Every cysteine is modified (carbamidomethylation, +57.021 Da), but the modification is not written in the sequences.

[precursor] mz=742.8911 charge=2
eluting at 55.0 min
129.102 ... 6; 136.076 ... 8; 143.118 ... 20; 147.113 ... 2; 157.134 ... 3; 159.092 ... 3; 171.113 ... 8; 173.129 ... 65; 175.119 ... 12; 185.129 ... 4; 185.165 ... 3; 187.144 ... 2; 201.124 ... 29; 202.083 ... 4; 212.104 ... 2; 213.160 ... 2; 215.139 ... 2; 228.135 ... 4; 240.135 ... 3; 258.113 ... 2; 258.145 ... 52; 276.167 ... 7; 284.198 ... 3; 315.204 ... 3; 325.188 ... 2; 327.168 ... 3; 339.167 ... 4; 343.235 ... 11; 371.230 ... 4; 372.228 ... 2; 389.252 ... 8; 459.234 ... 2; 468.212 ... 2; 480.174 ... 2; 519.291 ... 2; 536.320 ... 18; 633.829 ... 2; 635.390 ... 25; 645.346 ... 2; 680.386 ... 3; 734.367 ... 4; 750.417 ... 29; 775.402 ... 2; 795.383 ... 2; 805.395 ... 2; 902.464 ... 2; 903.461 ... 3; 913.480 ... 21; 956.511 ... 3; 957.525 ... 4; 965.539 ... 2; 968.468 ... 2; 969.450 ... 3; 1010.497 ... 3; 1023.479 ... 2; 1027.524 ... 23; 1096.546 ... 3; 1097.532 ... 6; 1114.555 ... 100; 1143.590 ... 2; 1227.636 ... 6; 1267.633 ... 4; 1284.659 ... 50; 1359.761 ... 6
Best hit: SIGISNYDVFLTR
ID confidence: 0.65
Other candidates: SIGLSNYDVFLTR (0.30)
Mass alone cannot separate the I and L versions.
Annotated peaks for the leading candidate:
136.08	Imm-Y
143.12	internal IG-CO
171.11	internal IG
173.13	a2
175.12	y1
187.14	internal LT-CO
201.12	b2
202.08	internal SN
215.14	internal LT
240.14	b3-H2O
258.15	b3
276.17	y2
284.20	internal IGI
343.24	a4
371.23	b4
372.23	y3-NH3
389.25	y3
480.17	internal SNYD
519.29	y4-NH3
536.32	y4
633.83	y11-H2O 2+
635.39	y5
750.42	y6
913.48	y7
1010.50	y8-NH3
1027.52	y8
1097.53	y9-NH3
1114.56	y9
1227.64	y10
1267.63	y11-NH3
1284.66	y11

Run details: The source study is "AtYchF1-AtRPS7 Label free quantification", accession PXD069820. Sample from Arabidopsis thaliana. Sample conditions: material: whole seedlings; time: 11 days old. Enzyme: trypsin. The spectra come from Orbitrap Fusion Lumos, and fragmentation was by HCD.